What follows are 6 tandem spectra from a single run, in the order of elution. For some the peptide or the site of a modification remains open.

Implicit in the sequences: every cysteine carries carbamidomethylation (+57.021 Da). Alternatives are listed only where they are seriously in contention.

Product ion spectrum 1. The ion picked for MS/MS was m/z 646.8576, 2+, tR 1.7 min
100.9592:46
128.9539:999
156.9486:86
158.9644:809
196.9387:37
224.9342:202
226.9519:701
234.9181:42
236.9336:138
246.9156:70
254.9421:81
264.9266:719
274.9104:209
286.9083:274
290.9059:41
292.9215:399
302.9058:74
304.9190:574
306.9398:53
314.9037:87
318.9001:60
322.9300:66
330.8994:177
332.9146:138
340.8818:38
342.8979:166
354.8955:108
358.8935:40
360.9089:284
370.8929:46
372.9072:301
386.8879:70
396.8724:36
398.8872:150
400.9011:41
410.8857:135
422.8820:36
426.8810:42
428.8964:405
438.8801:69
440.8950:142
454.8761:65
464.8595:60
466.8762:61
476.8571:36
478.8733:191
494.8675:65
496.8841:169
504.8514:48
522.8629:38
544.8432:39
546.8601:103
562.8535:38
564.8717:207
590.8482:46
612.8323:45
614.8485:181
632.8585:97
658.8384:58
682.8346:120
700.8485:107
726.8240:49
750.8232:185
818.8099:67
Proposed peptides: unidentified

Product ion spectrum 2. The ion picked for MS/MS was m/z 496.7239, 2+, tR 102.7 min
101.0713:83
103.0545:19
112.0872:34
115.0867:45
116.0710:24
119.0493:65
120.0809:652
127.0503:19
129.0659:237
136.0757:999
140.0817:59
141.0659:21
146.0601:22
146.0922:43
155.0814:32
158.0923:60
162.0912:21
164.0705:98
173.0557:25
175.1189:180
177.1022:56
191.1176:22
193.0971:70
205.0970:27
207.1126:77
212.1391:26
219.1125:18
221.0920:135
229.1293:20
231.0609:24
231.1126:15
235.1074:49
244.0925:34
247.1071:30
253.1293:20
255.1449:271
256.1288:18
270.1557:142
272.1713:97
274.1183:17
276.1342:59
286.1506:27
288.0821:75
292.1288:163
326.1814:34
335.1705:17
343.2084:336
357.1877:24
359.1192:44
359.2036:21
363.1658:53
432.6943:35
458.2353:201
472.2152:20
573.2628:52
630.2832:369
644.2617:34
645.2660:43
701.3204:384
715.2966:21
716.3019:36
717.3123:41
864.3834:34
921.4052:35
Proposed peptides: unassigned

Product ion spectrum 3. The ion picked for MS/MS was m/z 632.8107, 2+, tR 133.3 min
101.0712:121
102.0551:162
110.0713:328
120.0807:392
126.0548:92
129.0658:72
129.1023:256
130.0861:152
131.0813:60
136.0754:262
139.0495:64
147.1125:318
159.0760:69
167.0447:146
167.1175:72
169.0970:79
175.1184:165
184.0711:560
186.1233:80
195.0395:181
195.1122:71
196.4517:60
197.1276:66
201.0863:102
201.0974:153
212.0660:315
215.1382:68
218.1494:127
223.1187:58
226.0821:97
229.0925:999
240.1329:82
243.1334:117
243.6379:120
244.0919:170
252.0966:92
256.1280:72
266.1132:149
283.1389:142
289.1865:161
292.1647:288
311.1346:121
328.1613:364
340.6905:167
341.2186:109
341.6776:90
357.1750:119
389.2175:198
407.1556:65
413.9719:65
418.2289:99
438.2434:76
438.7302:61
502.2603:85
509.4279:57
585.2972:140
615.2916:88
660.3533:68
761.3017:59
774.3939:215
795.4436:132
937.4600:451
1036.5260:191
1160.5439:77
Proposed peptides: unknown

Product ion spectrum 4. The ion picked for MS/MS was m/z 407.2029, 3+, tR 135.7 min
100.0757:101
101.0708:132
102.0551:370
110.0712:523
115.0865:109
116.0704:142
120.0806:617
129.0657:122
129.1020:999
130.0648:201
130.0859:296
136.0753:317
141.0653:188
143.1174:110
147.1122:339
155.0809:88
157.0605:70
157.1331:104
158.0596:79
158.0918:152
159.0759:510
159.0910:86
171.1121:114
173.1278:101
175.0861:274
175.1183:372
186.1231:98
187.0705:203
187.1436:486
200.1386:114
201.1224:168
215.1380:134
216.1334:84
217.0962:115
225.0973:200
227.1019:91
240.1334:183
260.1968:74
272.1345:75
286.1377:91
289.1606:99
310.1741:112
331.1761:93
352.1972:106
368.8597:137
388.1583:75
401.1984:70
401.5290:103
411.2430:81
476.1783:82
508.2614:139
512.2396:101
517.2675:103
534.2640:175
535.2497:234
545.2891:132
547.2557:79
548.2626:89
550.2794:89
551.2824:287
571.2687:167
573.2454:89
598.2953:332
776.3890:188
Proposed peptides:
- DAEKEISHYK - very likely
Cleavages seen: 7 of 9 | Residues whose order the peaks leave open: E3-K4, S7-H8
Fragment matches:
100.0757:101 (?)
101.0708:132 (?)
102.0551:370 (immonium E)
110.0712:523 (immonium H)
115.0865:109 (?)
116.0704:142 (?)
120.0806:617 (?)
129.0657:122 (?)
129.1020:999 (y1-H2O+)
130.0648:201 (?)
130.0859:296 (y1-NH3+)
136.0753:317 (immonium Y)
141.0653:188 (?)
143.1174:110 (?)
147.1122:339 (y1+)
155.0809:88 (?)
157.0605:70 (?)
157.1331:104 (?)
158.0596:79 (?)
158.0918:152 (?)
159.0759:510 (a2+)
159.0910:86 (?)
171.1121:114 (?)
173.1278:101 (?)
175.0861:274 (?)
175.1183:372 (?)
186.1231:98 (?)
187.0705:203 (b2+)
187.1436:486 (?)
200.1386:114 (?)
201.1224:168 (?)
215.1380:134 (?)
216.1334:84 (?)
217.0962:115 (?)
225.0973:200 (?)
227.1019:91 (?)
240.1334:183 (?)
260.1968:74 (?)
272.1345:75 (?)
286.1377:91 (?)
289.1606:99 (?)
310.1741:112 (y2+)
331.1761:93 (?)
352.1972:106 (?)
368.8597:137 (y9+++)
388.1583:75 (int(SHY))
401.1984:70 (p-H2O+++)
401.5290:103 (p-NH3+++)
411.2430:81 (?)
476.1783:82 (?)
508.2614:139 (y8-H2O++)
512.2396:101 (?)
517.2675:103 (y8++)
534.2640:175 (y4+)
535.2497:234 (?)
545.2891:132 (?)
547.2557:79 (?)
548.2626:89 (?)
550.2794:89 (?)
551.2824:287 (?)
571.2687:167 (?)
573.2454:89 (b5+)
598.2953:332 (?)
776.3890:188 (y6+)

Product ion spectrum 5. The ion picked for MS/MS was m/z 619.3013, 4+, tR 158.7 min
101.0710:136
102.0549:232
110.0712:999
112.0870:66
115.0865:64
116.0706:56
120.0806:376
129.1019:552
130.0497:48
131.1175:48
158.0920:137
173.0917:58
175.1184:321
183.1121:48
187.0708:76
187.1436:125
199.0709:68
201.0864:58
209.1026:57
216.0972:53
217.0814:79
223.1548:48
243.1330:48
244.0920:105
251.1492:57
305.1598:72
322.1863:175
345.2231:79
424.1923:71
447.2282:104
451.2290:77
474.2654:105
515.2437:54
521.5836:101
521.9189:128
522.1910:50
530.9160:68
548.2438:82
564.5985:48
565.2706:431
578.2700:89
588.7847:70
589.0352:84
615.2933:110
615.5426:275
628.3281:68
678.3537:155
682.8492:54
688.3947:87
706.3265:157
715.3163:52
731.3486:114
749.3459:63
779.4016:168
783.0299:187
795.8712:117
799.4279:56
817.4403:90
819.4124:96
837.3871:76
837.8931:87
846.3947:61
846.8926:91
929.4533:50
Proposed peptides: none found

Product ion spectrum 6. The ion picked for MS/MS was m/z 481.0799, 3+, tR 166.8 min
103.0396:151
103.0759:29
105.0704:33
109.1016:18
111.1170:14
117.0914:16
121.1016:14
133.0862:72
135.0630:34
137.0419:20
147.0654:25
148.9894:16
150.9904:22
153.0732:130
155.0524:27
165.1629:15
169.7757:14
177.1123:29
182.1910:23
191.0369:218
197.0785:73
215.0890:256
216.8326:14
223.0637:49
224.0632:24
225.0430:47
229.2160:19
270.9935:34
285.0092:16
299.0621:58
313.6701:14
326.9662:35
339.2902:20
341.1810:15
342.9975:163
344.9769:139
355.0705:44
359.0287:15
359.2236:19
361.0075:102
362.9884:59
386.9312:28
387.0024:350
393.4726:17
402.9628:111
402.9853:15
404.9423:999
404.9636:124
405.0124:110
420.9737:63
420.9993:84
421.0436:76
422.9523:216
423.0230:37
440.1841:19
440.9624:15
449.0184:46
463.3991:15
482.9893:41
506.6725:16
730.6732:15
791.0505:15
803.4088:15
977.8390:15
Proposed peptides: no peptide assigned

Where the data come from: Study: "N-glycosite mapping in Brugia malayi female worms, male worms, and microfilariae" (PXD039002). In terms of species, the sample is from Brugia malayi. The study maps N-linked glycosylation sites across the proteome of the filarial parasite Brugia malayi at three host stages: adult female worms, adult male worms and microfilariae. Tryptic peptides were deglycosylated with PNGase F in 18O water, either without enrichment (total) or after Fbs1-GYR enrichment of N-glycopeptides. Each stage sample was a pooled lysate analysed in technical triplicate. Worm lysis in SDS/DTT, FASP trypsin digestion, optional Fbs1-GYR N-glycopeptide enrichment, PNGase F deglycosylation in 18O water; nanoLC C18 (Aurora 25 cm) 180 min gradient, Q Exactive, top-10 stepped-energy HCD, technical triplicates. Conditions of this sample: material: whole worms; time: adult male; treatment: PNGase F deglycosylation in 18O water; extract: total tryptic peptides (no enrichment). Enzyme used for proteolysis: trypsin. Instrument of acquisition: Q Exactive.